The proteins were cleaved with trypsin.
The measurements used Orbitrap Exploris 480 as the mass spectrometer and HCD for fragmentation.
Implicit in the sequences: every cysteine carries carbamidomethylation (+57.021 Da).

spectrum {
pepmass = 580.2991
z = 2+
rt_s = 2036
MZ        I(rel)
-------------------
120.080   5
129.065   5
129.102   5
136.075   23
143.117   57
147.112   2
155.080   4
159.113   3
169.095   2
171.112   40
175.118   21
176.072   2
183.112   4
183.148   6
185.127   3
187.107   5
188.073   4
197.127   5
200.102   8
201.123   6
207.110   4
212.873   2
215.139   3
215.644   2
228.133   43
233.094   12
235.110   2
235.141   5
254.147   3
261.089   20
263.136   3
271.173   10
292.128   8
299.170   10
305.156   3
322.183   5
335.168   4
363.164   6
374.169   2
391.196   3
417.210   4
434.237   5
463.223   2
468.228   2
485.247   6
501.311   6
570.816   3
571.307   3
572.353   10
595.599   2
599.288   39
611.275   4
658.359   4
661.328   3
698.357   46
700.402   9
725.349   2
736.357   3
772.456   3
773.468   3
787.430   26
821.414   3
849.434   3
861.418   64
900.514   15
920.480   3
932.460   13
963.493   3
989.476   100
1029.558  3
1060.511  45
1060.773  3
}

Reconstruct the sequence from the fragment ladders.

Neutral precursor mass: 1158.584 Da, from m/z 580.2991 at charge 2+.

In the y series, reading runs from the C-terminus and begins at water plus a proton (19.018):
y1 175.118: +156.100 = R
y2 322.183: +147.065 = F
y3 485.247: +163.064 = Y
y4 599.288: +114.041 = N
y5 698.357: +99.069 = V
y6 861.418: +163.061 = Y
y7 932.460: +71.042 = A
y8 989.476: +57.016 = G
y9 1060.511: +71.035 = A
Mass difference, last y ion to MH+: 99.08 = V

b ions read from the N-terminal end; the starting point is a proton (1.007):
b2 171.112: +170.105 = a gap, perhaps A + V, or G + L/I
b3 228.133: +57.021 = G
b4 299.170: +71.037 = A

Matched peptide: VAGAYVNYFR. Calculated mass: 1158.582 Da.

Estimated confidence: 99%
Peaks accounted for: imm. F (120.080) | int AG (129.065) | imm. Y (136.075) | a2 (143.117) | b2 (171.112) | y1 (175.118) | int AGA (200.102) | b3 (228.133) | int YV-CO (235.141) | int YV (263.136) | a4 (271.173) | int GAY (292.128) | b4 (299.170) | y2-NH3 (305.156) | y2 (322.183) | int AGAY (363.164) | int GAYV (391.196) | y3 (485.247) | y4 (599.288) | y5 (698.357) | y6 (861.418) | y7 (932.460) | y8 (989.476) | y9 (1060.511)